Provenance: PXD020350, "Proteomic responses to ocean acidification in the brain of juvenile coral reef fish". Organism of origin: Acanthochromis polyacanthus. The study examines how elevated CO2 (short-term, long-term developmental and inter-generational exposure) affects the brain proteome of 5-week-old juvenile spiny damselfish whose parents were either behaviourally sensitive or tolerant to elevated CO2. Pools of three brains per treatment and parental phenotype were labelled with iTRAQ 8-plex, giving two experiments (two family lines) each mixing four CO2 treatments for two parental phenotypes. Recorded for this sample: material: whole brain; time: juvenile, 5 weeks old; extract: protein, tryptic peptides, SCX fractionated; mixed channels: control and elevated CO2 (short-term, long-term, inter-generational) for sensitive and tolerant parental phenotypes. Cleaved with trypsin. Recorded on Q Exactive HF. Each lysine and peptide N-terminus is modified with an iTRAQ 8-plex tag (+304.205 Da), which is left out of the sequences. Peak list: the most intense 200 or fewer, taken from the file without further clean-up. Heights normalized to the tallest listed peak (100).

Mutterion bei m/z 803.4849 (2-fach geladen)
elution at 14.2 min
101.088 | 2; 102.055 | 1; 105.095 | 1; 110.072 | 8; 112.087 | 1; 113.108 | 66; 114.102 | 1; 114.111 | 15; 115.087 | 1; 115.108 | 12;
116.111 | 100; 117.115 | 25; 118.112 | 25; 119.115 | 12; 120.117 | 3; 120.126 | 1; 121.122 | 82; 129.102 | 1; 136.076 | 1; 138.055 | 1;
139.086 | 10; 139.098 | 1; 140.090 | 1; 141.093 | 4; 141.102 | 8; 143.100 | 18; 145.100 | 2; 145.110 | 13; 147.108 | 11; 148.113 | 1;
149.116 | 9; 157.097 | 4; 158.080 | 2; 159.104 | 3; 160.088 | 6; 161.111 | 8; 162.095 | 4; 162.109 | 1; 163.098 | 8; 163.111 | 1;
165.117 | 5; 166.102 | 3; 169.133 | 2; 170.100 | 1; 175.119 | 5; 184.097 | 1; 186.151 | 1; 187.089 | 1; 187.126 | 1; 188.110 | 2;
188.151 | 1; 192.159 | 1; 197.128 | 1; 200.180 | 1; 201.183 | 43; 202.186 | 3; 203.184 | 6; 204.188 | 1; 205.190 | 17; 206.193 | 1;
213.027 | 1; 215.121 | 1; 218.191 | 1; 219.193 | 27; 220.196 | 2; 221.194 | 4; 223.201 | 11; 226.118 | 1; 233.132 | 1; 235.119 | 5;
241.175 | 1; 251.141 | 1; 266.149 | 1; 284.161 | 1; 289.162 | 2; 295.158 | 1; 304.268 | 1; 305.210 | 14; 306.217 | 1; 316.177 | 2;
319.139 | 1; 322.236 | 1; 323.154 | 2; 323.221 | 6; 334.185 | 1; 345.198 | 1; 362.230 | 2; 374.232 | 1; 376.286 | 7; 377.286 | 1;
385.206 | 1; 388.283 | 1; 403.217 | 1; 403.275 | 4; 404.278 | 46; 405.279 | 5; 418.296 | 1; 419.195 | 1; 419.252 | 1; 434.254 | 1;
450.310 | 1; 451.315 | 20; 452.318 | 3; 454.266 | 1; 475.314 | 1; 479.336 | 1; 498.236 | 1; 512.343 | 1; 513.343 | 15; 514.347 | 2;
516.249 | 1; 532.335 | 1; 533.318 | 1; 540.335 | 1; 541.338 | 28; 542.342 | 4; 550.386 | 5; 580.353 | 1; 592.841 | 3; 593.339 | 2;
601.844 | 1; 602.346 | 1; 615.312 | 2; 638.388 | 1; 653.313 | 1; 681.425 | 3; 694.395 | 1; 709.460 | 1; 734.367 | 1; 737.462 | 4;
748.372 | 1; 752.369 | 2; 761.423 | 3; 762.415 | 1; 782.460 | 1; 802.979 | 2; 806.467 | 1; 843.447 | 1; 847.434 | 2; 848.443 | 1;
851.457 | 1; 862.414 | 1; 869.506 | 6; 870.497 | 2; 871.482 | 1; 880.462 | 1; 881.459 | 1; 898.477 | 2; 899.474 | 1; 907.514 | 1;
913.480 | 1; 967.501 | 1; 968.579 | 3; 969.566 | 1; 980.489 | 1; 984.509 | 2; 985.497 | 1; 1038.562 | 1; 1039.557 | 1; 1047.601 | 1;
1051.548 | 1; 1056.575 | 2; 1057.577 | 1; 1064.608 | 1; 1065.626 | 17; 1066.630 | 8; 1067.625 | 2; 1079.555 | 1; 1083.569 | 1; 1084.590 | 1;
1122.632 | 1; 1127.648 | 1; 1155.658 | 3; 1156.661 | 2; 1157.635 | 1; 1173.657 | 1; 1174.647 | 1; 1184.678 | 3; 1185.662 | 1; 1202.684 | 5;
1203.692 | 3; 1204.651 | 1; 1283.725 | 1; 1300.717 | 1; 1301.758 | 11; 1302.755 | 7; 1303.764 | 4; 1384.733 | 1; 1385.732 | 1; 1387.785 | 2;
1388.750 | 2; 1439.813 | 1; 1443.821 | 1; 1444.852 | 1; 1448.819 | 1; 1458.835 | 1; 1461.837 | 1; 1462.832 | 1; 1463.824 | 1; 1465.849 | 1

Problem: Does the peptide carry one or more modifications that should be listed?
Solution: No.

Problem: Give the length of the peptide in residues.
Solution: The peptide has 9 residues.

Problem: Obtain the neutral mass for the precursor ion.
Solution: In daltons, 1604.955, from (m/z − 1.00728) × 2.

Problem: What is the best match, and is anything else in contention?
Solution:
- VHPVSTMVK [very high]

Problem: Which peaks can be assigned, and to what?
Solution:
110.072  immonium H
113.108  reporter ion
114.102  reporter ion
114.111  reporter ion
115.108  reporter ion
116.111  reporter ion
117.115  reporter ion
118.112  reporter ion
119.115  reporter ion
120.117  reporter ion
121.122  reporter ion
266.149  PVS-18 internal
284.161  PVS internal
305.210  tag ion
306.217  tag ion iso1
334.185  HPV internal
376.286  a1
377.286  a1 iso1
385.206  PVST internal
404.278  b1
405.279  b1 iso1
419.195  VSTM internal
451.315  y1
452.318  y1 iso1
454.266  b6-18(2+)
513.343  a2
514.347  a2 iso1
516.249  PVSTM internal
533.318  y7(2+)
541.338  b2
542.342  b2 iso1
550.386  y2
592.841  y8-18(2+)
593.339  y8-18(2+) iso1
601.844  y8(2+)
602.346  y8(2+) iso1
615.312  PVSTMV internal
638.388  b3
681.425  y3
709.460  a4
737.462  b4
782.460  y4
806.467  b5-18
869.506  y5
907.514  b6-18
968.579  y6
1038.562  b7-18
1039.557  b7-18 iso1
1047.601  y7-18
1056.575  b7
1057.577  b7 iso1
1065.626  y7
1066.630  y7 iso1
1067.625  y7 iso2
1127.648  a8
1155.658  b8
1156.661  b8 iso1
1184.678  y8-18
1185.662  y8-17
1202.684  y8
1203.692  y8 iso1

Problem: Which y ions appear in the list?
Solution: y1, y2, y3, y4, y5, y6, y7 and y8.

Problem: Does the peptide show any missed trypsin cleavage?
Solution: None.

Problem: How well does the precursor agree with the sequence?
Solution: Taking 803.4840 as the calculated m/z, the error equals +1.2 ppm.

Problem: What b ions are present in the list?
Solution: b1, b2, b3, b4, b7 and b8.